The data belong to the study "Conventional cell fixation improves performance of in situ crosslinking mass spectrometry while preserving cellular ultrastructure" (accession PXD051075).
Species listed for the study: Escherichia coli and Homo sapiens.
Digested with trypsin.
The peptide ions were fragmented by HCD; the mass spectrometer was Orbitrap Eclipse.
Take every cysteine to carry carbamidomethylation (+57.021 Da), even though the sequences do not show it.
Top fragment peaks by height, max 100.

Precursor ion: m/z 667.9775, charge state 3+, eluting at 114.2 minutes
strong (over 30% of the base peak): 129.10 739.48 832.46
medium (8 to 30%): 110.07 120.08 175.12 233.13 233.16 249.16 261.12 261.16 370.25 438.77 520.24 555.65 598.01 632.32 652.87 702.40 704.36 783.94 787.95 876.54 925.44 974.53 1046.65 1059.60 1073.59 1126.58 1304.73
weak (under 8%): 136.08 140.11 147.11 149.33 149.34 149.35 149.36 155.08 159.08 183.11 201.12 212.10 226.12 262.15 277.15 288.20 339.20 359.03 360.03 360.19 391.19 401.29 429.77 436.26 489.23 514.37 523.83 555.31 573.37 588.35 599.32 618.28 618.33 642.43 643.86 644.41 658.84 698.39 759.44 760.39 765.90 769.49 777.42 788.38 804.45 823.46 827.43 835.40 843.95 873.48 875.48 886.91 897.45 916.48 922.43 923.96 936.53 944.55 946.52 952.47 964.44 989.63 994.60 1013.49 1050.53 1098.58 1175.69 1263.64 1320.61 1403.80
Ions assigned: 175.12 is y1; 262.15 is y2; 391.19 is y3; 520.24 is y4; 704.36 is y5; 835.40 is y6; 964.44 is y7; 1320.61 is y10; 886.91 is y14²⁺; 922.43 is y15²⁺; 159.08 is b2; 212.10 is b3-H2O; 110.07 is H immonium
ID: GTADVTHDLQEMK[Propionyl]EESR (40%)